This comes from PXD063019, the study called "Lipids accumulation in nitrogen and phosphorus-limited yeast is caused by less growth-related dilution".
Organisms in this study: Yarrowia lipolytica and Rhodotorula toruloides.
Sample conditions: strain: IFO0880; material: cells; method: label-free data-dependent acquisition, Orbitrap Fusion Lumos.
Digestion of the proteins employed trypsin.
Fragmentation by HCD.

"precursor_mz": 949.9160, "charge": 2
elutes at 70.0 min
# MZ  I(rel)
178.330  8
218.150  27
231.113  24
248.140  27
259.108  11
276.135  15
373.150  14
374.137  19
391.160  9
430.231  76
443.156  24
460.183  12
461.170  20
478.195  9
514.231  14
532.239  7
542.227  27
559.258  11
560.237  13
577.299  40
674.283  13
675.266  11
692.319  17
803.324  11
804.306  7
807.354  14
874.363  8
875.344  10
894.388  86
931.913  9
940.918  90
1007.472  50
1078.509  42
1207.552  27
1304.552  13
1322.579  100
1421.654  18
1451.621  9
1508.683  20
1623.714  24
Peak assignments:
218.15: y2
248.14: a2
259.11: b2-NH3
276.14: b2
373.15: b3-H2O
374.14: b3-NH3
391.16: b3
430.23: y4
460.18: b4-H2O
461.17: b4-NH3
478.20: b4
559.26: b5-H2O
560.24: b5-NH3
577.30: y5
674.28: b6-H2O
675.27: b6-NH3
803.32: b7-H2O
804.31: b7-NH3
807.35: y7
874.36: b8-H2O
875.34: b8-NH3
894.39: y8
940.92: precursor-H2O²⁺
1007.47: y9
1078.51: y10
1207.55: y11
1322.58: y12
1421.65: y13
1508.68: y14
1623.71: y15
Suggested sequence: QFDSVDEAISDDFPDAK - 0.99
Mods: none
Chemical formula: C82H119N19O33
Calculated mass: 1897.8218 Da
Mass error: -2.3 ppm
Explained intensity: 84%
Backbone bonds with an ion: 12 of 16
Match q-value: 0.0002
Observed mass: 1897.817 Da
Order taken from the database: Q1-F2, P14-D15, A16-K17